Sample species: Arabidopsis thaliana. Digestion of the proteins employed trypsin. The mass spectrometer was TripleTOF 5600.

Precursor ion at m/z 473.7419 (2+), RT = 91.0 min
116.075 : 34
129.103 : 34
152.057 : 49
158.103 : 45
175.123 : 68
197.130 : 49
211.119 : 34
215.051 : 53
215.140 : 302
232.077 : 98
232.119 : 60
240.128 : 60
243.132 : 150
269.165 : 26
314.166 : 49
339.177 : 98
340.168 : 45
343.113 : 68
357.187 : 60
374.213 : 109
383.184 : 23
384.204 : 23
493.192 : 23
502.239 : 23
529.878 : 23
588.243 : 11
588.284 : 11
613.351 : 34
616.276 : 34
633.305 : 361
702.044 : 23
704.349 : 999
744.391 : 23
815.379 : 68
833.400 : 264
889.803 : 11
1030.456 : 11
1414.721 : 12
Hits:
  LEAC[Carbamidomethyl]VQAR 98%
Modifications: carbamidomethylation on C4
Monoisotopic mass: 945.4702 Da
Share of listed intensity explained: 69%
Cleavages seen: 4 of 7
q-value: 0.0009
From protein: Ribulose bisphosphate carboxylase large chain (rbcL, O03042)
Protein's organism: Arabidopsis thaliana
Measured neutral mass: 945.469 Da
Labelled peaks: 374.213 y3; 633.305 y5; 704.349 y6; 833.400 y7; 243.132 b2; 314.166 b3; 357.187 y3-NH3; 616.276 y5-NH3; 815.379 y7-H2O; 215.140 a2